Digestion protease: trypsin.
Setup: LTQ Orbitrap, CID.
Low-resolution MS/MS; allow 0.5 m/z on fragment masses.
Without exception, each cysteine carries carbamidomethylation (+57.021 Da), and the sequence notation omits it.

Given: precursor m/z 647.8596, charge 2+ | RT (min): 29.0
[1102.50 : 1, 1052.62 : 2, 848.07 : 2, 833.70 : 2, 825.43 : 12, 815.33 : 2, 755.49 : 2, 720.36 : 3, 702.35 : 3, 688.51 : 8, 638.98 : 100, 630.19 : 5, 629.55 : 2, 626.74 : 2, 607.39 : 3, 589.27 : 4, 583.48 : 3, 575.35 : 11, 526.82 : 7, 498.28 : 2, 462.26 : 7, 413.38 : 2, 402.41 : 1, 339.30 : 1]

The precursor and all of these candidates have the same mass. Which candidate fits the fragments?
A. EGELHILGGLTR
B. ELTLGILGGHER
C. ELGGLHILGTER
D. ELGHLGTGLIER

Selected: C, ELGGLHILGTER. The counts of b and y ions that match are 1 for A, 4 for B, 12 for C and 6 for D.

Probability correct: 99%
Annotation: 462.26 (y4+), 575.35 (y5+), 688.51 (y6+), 825.43 (y7+), 498.28 (y9++), 526.82 (y10++), 583.48 (y11++), 607.39 (b6+), 720.36 (b7+), 589.27 (b6-H2O+), 702.35 (b7-H2O+), 638.98 (p-H2O++)